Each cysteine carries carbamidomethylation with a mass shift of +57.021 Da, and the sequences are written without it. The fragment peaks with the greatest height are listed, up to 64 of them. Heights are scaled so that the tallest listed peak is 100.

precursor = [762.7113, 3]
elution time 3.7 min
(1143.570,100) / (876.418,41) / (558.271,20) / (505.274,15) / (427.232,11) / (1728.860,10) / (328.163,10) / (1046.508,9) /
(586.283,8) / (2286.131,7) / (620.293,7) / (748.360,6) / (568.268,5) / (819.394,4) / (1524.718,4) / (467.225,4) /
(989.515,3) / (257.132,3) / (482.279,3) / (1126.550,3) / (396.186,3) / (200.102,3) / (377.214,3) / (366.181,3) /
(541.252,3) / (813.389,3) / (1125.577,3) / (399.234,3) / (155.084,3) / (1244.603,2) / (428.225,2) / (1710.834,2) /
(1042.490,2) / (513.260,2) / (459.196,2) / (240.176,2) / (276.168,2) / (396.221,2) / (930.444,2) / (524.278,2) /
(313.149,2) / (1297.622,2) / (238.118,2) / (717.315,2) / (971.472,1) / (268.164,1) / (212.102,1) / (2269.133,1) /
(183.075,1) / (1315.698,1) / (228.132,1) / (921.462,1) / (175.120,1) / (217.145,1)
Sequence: AQQVMPSAGTATPGIGAQDGATTR [near certain]
PTMs: none
Chemical formula: C93H156N30O35S
Monoisotopic mass: 2285.1070 Da
Precursor error: +2.2 ppm
Share of listed intensity explained: 82%
Order not fixed by the main ion series: A1-Q2, P6-A8, G9-T10, G20-A21
Peak identities: y1 at 175.120; y2 at 276.168; y3 at 377.214; y5 at 505.274; y6 at 620.293; y7 at 748.360; y8 at 819.394; y9 at 876.418; y10 at 989.515; y11 at 1046.508; y12 at 1143.570; y13 at 1244.603; y19 at 1728.860; y20 2+ at 930.444; b2 at 200.102; b3 at 328.163; b4 at 427.232; b5 at 558.271; b8 at 813.389; b10 at 971.472; b11 at 1042.490; b14 at 1297.622; y12-H2O at 1125.577; y12-NH3 at 1126.550; y19-H2O at 1710.834; y20-H2O 2+ at 921.462; b2-NH3 at 183.075; b5-NH3 at 541.252; a4 at 399.234; internal QV at 228.132; internal PGI at 268.164; internal PSAG at 313.149; internal PGIGA at 396.221

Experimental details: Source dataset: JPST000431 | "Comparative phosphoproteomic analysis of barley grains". Sample details: organism: Hordeum vulgare; material: seed embryo; extract: phosphopeptide enrichment (HAMMOC). The digestion used trypsin. Mass spectrometer: TripleTOF 5600.